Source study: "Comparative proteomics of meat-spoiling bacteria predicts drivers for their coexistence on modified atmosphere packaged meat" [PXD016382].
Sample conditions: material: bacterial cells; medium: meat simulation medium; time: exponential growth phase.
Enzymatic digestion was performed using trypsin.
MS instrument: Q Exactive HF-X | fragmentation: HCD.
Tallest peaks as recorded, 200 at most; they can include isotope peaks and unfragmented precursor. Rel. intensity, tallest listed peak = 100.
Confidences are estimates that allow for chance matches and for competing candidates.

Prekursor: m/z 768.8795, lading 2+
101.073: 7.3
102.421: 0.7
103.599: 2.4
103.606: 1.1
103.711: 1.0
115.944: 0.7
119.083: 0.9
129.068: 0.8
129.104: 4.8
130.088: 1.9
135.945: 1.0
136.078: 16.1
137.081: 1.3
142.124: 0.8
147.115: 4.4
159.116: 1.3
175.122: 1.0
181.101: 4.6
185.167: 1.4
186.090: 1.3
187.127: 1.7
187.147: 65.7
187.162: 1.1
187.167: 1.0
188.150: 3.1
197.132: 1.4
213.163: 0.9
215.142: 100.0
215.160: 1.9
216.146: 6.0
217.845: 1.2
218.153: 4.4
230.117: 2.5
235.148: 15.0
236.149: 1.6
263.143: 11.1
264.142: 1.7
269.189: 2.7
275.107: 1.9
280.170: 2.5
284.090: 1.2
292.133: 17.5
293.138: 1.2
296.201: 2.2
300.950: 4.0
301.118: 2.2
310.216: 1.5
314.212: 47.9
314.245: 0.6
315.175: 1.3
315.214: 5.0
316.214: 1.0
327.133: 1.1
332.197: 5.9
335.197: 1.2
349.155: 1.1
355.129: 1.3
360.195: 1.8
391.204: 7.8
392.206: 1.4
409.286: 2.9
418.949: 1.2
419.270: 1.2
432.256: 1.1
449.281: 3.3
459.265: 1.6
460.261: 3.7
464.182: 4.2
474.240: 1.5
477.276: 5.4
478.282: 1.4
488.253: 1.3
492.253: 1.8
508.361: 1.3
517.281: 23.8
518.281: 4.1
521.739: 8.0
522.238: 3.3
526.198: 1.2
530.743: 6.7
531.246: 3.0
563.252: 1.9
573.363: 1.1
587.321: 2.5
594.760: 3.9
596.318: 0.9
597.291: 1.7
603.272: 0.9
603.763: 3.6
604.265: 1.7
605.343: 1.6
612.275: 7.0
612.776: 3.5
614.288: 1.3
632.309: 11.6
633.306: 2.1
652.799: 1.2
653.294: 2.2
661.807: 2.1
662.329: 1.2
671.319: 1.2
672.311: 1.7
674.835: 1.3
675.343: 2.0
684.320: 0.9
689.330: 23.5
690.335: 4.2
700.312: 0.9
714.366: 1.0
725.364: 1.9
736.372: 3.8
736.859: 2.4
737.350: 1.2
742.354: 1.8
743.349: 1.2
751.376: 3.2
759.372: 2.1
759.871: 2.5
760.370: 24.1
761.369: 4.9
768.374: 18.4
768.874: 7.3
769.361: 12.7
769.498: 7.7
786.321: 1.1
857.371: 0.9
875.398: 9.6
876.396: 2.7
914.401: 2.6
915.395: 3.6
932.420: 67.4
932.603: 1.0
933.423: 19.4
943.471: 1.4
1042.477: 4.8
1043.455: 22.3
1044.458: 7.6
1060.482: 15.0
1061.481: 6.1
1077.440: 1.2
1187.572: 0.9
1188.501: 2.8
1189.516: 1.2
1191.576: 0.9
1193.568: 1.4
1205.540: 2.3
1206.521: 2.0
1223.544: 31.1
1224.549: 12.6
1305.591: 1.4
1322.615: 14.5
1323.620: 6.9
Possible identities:
* TIVYQGDAGN[Deamidated]GQNAK 99%
Monoisotopic mass: 1535.7216 Da
Protein: Beta-hydroxyacid dehydrogenase (Acts on 3-hydroxypropionate with NADP) (ohaC, A0A1D2LZN7)
Protein positions: 157-171
Order not shown by the fragments: T1-I2
Matched peaks: 101.073 [imm(Q)]; 129.068 [AG internal]; 129.104 [y1-H2O]; 130.088 [y1-NH3]; 136.078 [imm(Y)]; 137.081 [imm(Y) M+1]; 147.115 [y1]; 185.167 [IV-CO internal]; 186.090 [QG internal]; 187.147 [a2]; 188.150 [a2 M+1]; 197.132 [b2-H2O]; 213.163 [IV internal]; 215.142 [b2]; 216.146 [b2 M+1]; 218.153 [y2]; 235.148 [VY-CO internal]; 236.149 [VY-CO internal M+1]; 263.143 [VY internal]; 292.133 [YQ internal]; 293.138 [YQ internal M+1]; 296.201 [b3-H2O]; 301.118 [QGD internal]; 314.212 [b3]; 315.214 [b3 M+1]; 316.214 [b3 M+2]; 332.197 [y3]; 349.155 [YQG internal]; 391.204 [VYQ internal]; 392.206 [VYQ internal M+1]; 449.281 [a4]; 459.265 [b4-H2O]; 460.261 [y4]; 464.182 [YQGD internal]; 477.276 [b4]; 478.282 [b4 M+1]; 517.281 [y5]; 518.281 [y5 M+1]; 521.739 [y11-H2O^2]; 522.238 [y11-H2O^2 M+1]; 530.743 [y11^2]; 531.246 [y11^2 M+1]; 587.321 [b5-H2O]; 603.272 [y12-H2O^2]; 603.763 [y12-NH3^2]; 604.265 [y12-NH3^2 M+1]; 605.343 [b5]; 612.275 [y12^2]; 612.776 [y12^2 M+1]; 632.309 [y6]; 652.799 [y13-H2O^2]; 653.294 [y13-NH3^2]; 661.807 [y13^2]; 672.311 [y7-NH3]; 689.330 [y7]; 690.335 [y7 M+1]; 743.349 [y8-NH3]; 759.372 [b7-H2O]; 759.871 [precursor-H2O^2]; 760.370 [y8]; 761.369 [y8 M+1]; 768.874 [precursor^2]; 875.398 [y9]; 876.396 [y9 M+1]; 914.401 [y10-H2O]; 915.395 [y10-NH3]; 932.420 [y10]; 933.423 [y10 M+1]; 1042.477 [y11-H2O]; 1043.455 [y11-NH3]; 1044.458 [y11-NH3 M+1]; 1060.482 [y11]; 1061.481 [y11 M+1]; 1206.521 [y12-NH3]; 1223.544 [y12]; 1224.549 [y12 M+1]; 1305.591 [y13-NH3]; 1322.615 [y13]; 1323.620 [y13 M+1]